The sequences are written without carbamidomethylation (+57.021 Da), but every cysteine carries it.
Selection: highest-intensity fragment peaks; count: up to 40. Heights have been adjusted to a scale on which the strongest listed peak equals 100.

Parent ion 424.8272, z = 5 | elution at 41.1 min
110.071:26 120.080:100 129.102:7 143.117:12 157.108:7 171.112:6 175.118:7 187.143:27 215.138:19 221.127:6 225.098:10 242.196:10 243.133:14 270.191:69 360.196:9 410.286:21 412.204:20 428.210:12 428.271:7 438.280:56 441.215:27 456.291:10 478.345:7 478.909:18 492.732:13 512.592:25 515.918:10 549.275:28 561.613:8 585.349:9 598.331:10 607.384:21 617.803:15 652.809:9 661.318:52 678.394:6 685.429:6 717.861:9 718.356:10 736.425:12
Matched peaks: 175.118 -> y(1), 360.196 -> y(3), 428.210 -> y(7)^2, 492.732 -> y(8)^2, 549.275 -> y(9)^2, 617.803 -> y(10)^2, 412.204 -> y(10)^3, 661.318 -> y(11)^2, 441.215 -> y(11)^3, 717.861 -> y(12)^2, 478.909 -> y(12)^3, 512.592 -> y(13)^3, 561.613 -> y(14)^3, 270.191 -> b(2), 438.280 -> b(4), 585.349 -> b(5), 157.108 -> y(1)-H2O, 652.809 -> y(11)-NH3^2, 242.196 -> a(2), 410.286 -> a(4), 187.143 -> internal-TL-CO, 215.138 -> internal-TL, 225.098 -> internal-SH, 243.133 -> internal-LE, 110.071 -> imm. H, 120.080 -> imm. F
Assignment: RLPAFTLSHLESHRDGQR (99%)
Share of listed intensity explained: 83% | Cleavages seen: 11 of 17 | Taxon: Homo sapiens | Measured neutral mass: 2119.100 Da

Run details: Species of origin: Homo sapiens. Proteolysis was carried out with trypsin. Fragmentation | HCD.